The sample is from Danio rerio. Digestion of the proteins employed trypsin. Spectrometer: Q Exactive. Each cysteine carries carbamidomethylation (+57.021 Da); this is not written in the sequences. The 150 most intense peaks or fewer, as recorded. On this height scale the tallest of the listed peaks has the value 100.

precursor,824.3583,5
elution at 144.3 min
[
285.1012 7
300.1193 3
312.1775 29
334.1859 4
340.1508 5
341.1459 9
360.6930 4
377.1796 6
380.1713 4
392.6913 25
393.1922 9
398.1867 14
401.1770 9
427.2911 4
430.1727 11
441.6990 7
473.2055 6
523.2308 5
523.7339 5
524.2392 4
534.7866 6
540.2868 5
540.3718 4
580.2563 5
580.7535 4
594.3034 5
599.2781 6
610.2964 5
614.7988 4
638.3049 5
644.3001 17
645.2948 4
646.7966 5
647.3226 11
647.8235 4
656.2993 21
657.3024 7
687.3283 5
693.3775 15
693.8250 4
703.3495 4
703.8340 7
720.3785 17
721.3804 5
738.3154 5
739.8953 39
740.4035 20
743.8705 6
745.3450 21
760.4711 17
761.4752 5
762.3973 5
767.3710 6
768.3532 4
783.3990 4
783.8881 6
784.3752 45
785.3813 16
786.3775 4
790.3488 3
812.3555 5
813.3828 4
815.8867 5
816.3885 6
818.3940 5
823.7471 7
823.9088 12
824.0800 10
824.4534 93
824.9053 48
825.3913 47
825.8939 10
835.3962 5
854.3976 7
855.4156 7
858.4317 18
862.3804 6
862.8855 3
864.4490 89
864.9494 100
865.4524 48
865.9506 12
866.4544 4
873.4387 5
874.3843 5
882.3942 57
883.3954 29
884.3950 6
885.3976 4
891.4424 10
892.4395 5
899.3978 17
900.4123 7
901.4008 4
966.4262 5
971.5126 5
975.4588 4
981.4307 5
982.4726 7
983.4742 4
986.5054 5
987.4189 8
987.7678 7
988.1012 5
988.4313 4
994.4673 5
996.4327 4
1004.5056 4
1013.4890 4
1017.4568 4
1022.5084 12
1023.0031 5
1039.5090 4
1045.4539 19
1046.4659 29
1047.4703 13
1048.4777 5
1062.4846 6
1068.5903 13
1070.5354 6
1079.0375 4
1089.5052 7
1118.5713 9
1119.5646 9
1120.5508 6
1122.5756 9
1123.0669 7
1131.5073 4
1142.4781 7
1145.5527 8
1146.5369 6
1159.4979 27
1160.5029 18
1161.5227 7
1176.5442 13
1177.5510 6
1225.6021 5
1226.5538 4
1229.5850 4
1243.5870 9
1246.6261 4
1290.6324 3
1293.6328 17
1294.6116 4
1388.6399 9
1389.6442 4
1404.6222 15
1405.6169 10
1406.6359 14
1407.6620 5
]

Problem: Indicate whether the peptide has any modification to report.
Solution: Modified: yes (oxidation on M26 and oxidation on M31).

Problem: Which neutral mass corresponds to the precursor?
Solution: In daltons, 4116.755, from (m/z − 1.00728) × 5.

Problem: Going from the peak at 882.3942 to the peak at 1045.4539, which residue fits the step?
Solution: The gap comes to 163.0597. The residue that fits is tyrosine (Y), residue mass 163.0633.

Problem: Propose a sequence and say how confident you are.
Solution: DERPTGPEYNPENPYHQQNQGSEGTM(ox)VFDPM(ox)LDHR [99%]

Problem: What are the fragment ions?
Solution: 312.18 y2 | 341.15 internal NPE | 360.69 y6-CH4SO++ | 377.18 b7++ | 392.69 y6++ | 393.19 y6++ isotope | 401.18 b3 | 441.70 b8++ | 473.21 internal DPM(ox)L | 523.23 b9++ | 523.73 b9++ isotope | 524.24 b9++ 2nd isotope | 540.29 y4 | 580.26 b10++ | 580.75 b10++ isotope | 599.28 b5 | 646.80 y10++ | 656.30 b6 | 657.30 b6 isotope | 687.33 y5 | 720.38 y6-CH4SO | 721.38 y6-CH4SO isotope | 738.32 internal PENPYH | 784.38 y6 | 785.38 y6 isotope | 786.38 y6 2nd isotope | 790.35 y13++ | 854.40 a8 | 862.38 y15++ | 862.89 y15++ isotope | 882.39 b8 | 883.40 b8 isotope | 884.40 b8 2nd isotope | 885.40 b8 3rd isotope | 899.40 y7 | 982.47 y8-CH4SO | 983.47 y8-CH4SO isotope | 1017.46 a9 | 1045.45 b9 | 1046.47 y8 | 1047.47 y8 isotope | 1048.48 y8 2nd isotope | 1131.51 a10 | 1142.48 b10-NH3 | 1145.55 y9 | 1159.50 b10 | 1160.50 b10 isotope

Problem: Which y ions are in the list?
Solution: y2, y4, y5, y6, y7, y8, y9, y10, y13 and y15.